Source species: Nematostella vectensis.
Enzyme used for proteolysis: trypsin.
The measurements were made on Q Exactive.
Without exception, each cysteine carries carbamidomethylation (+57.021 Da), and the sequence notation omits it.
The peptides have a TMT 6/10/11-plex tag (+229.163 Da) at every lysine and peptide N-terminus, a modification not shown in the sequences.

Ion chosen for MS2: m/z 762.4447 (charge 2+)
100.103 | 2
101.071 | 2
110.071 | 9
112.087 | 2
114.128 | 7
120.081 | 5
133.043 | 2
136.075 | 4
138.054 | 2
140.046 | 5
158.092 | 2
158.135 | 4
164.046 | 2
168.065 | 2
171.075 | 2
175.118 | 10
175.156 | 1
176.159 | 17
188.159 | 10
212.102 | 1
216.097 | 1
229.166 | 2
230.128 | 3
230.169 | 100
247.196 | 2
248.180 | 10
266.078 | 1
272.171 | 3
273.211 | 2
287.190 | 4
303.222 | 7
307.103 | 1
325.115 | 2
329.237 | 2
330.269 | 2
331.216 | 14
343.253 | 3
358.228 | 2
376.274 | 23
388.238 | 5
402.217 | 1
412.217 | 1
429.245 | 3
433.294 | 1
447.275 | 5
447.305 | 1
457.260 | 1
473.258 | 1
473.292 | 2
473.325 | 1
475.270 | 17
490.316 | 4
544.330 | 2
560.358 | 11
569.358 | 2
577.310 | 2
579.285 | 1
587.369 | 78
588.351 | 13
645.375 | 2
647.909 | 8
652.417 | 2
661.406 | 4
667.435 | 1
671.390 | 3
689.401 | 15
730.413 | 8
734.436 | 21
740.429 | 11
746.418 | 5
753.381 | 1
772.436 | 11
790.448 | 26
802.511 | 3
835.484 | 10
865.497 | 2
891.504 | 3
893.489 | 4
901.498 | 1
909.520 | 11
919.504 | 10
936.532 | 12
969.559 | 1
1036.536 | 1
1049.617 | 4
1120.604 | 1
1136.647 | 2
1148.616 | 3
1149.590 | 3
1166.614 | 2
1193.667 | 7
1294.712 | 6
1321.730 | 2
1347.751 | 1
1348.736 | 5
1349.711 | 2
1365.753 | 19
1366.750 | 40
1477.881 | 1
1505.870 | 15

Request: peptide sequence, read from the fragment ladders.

Given a precursor m/z of 762.4447 and a charge of 2+, the neutral mass equals 1522.875 Da.

Series: y; read from: C-terminus; start: water plus a proton (19.018):
y1 376.274: +357.256 = K(+229.16)
y2 490.316: +114.042 = N
y3 587.369: +97.053 = P
y4 734.436: +147.067 = F
y5 835.484: +101.048 = T
y6 936.532: +101.048 = T
y7 1049.617: +113.085 = L/I
y8 1136.647: +87.030 = S
y9 1193.667: +57.020 = G
Last y ion to MH+: 330.22 = T with the terminal +229.16

Take a proton (1.007) as the start and read the b series from the N-terminus:
b1 331.216: +330.209 = T with the terminal +229.16
b2 388.238: +57.022 = G
b3 475.270: +87.032 = S
b4 588.351: +113.081 = L/I
b5 689.401: +101.050 = T
b6 790.448: +101.047 = T
b 1148.616: +358.168 = a stretch that the mass alone does not identify
Last b ion to whole peptide (MH+, less water): 357.26 = K(+229.16)

The assignment is TGSLTTFPNK, and calculation gives its mass as 1522.876 Da. These steps cannot tell L from I.

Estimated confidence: 99%
Fragment ions: immonium F at 120.08, internal PN at 212.10, tag ion at 230.17, a1+ at 303.22, b1+ at 331.22, y1+ at 376.27, b2+ at 388.24, a3+ at 447.28, b3-H2O+ at 457.26, y2-NH3+ at 473.29, b3+ at 475.27, y2+ at 490.32, a4+ at 560.36, y3-H2O+ at 569.36, y3+ at 587.37, b4+ at 588.35, a5+ at 661.41, b5-H2O+ at 671.39, b5+ at 689.40, y4+ at 734.44, b6-H2O+ at 772.44, b6+ at 790.45, y5+ at 835.48, b7-H2O+ at 919.50, y6+ at 936.53, y7+ at 1049.62, y8+ at 1136.65, b9+ at 1148.62, y9+ at 1193.67